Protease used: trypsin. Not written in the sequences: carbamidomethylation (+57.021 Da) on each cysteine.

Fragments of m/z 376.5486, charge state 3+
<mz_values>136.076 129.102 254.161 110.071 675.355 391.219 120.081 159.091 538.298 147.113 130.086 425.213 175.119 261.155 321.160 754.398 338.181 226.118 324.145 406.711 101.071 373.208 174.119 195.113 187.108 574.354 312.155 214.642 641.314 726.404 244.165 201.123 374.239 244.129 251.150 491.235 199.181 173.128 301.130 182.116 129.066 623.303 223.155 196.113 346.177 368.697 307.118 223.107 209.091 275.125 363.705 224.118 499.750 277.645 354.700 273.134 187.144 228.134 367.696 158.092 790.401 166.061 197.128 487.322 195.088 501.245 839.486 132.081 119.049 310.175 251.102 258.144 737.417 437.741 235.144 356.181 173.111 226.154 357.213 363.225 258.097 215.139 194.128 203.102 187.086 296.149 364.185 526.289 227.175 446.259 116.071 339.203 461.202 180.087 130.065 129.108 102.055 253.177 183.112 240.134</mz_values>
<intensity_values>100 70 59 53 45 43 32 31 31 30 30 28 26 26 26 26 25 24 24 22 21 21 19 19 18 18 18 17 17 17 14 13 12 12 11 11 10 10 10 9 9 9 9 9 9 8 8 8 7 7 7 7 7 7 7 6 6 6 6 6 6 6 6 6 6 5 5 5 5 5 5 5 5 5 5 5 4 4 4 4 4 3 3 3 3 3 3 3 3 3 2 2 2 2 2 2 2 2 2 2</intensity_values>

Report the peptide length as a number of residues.
The peptide is 9 residues long.

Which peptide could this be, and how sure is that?
RPHYSLLNK
Confidence in the match: very high
Other possibilities: none in contention

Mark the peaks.
mz,ion
110.071,Imm-H
129.102,y1-H2O
130.086,y1-NH3
136.076,Imm-Y
147.113,y1
173.128,SL-CO internal
183.112,SL-H2O internal
187.108,b3-H2O++
196.113,b3++
199.181,LL-CO internal
201.123,SL internal
223.107,YS-CO internal
227.175,LL internal
228.134,LN internal
244.129,y2-NH3
244.165,y4++
251.102,YS internal
254.161,b2
261.155,y2
273.134,HY-CO internal
277.645,b4++
301.130,HY internal
312.155,b5-H2O++
321.160,b5++
346.177,YSL-H2O internal
357.213,y3-NH3
363.225,a3
364.185,YSL internal
368.697,b6-H2O++
373.208,b3-H2O
374.239,y3
391.219,b3
437.741,y7++
487.322,y4
501.245,HYSL internal
574.354,y5
623.303,b5-H2O
641.314,b5
726.404,a6
737.417,y6
754.398,b6

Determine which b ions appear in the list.
b2, b3, b4, b5 and b6.

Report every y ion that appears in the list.
y1, y2, y3, y4, y5, y6 and y7.

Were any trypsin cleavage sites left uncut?
None present.